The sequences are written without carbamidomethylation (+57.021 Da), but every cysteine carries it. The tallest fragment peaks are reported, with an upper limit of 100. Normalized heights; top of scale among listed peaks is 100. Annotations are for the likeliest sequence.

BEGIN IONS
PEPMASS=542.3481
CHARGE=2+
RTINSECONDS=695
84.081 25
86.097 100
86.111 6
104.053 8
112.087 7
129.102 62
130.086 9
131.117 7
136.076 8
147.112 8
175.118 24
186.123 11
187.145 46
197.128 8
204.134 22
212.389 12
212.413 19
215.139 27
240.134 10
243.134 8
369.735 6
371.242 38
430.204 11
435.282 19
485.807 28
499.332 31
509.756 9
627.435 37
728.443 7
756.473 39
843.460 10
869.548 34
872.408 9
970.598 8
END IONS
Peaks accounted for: imm(K-NH3) (84.081), imm(L/I) (86.097), imm(R-NH3) (112.087), y1 (175.118), a2 (187.145), b2-H2O (197.128), b2 (215.139), int(LE) (243.134), y6-H2O++ (369.735), y3 (371.242), y7++ (435.282), y8++ (485.807), y4 (499.332), y5 (627.435), y6 (756.473), y7 (869.548), y8 (970.598)
Top hit: ITLEKKPVR [secure, 99%]
Modifications: none | Elemental formula: C49H90N14O13 | Mass error: +0.4 ppm | Explained intensity: 68% | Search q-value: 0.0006 | Precursor neutral mass: 1082.682 Da | Order not fixed by the main ion series: P7-V8

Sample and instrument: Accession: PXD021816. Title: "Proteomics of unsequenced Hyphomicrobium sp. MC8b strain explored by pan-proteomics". This one is from Hyphomicrobium sp. MC8b. Conditions of this sample: strain: MC8b; material: cells; medium: mineral minimal medium; time: exponential phase; genome: PRJEB40967. Digestion was done with trypsin. The instrument used was Q Exactive HF.